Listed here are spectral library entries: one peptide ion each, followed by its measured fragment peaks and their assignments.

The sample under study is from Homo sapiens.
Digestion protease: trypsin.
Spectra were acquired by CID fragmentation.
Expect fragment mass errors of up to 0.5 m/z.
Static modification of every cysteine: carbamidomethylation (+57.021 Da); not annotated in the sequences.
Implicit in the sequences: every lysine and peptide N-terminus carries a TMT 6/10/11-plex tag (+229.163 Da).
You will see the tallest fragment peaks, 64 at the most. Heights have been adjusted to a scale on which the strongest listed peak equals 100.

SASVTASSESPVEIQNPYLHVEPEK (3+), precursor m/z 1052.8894
1949.8, 20
1948.8, 20
1860.8, 26
1818.9, 20
1818.0, 22
1691.8, 25
1690.8, 56
1575.8, 20
1528.7, 20
1527.6, 41
1502.2, 18
1497.7, 26
1462.7, 19
1429.7, 27
1428.6, 76
1427.5, 34
1342.7, 26
1341.7, 39 (y22++)
1340.7, 21 (y9+)
1311.6, 27
1293.1, 23
1279.1, 91
1242.5, 62
1241.4, 27 (y20++)
1214.7, 60
1182.5, 21
1165.6, 20
1164.6, 37
1137.5, 42
1136.5, 30 (b10+)
1081.8, 20
1044.5, 26
1035.4, 19
1031.3, 27
1011.6, 18
968.4, 47
967.4, 47 (y6+)
924.1, 23 (y23+++)
922.4, 18
921.4, 18
865.3, 34
864.3, 38
833.4, 18 (b7+)
831.4, 29 (y5+ iso1)
830.3, 46 (y5+)
796.3, 28
795.2, 40
747.5, 19
746.2, 23 (b6+)
732.4, 35 (y4+ iso1)
731.3, 59 (y4+)
728.3, 20 (b6-H2O+)
714.4, 19
713.3, 27 (y4-H2O+)
679.3, 24
678.3, 36
671.5, 33
609.3, 25 (y13+++)
603.3, 40 (y3+ iso1)
602.3, 100 (y3+)
580.2, 25
579.2, 52
416.2, 34
376.2, 21 (y1+)
Estimated confidence: 99%

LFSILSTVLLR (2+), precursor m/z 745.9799
1336.8, 8
1335.8, 14
1334.6, 8
1333.8, 19
1332.8, 8
1262.3, 7
1203.6, 9 (b9+)
1149.4, 15 (y10+ iso1)
1148.6, 54 (y10+)
1090.4, 7 (b8+)
1072.5, 12 (b8-H2O+)
1001.5, 34 (y9+)
991.5, 9 (b7+)
973.6, 14
931.3, 8
925.7, 8
914.3, 11
804.4, 9
803.2, 13
801.4, 17 (y7+)
737.3, 22
736.7, 26 (parent-H2O++)
729.2, 13
728.1, 100
724.6, 11
718.7, 11
717.0, 8
716.0, 10
711.4, 13
710.3, 18
702.3, 15
699.8, 26
696.1, 9
692.7, 7
690.3, 28 (b4+)
688.5, 22
683.5, 8
675.2, 8
672.2, 21
664.2, 10
662.0, 10
645.1, 7
634.0, 8
621.2, 12
616.3, 11
615.3, 11
602.1, 8
598.6, 8
577.2, 12 (b3+)
572.1, 7
560.0, 7
553.0, 8
545.8, 9
536.9, 8
505.5, 10
491.3, 8
490.2, 17 (b2+)
489.1, 8
471.0, 9
376.3, 21
343.1, 22 (b1+)
334.1, 8
279.0, 8
230.1, 24
Estimated confidence: 99%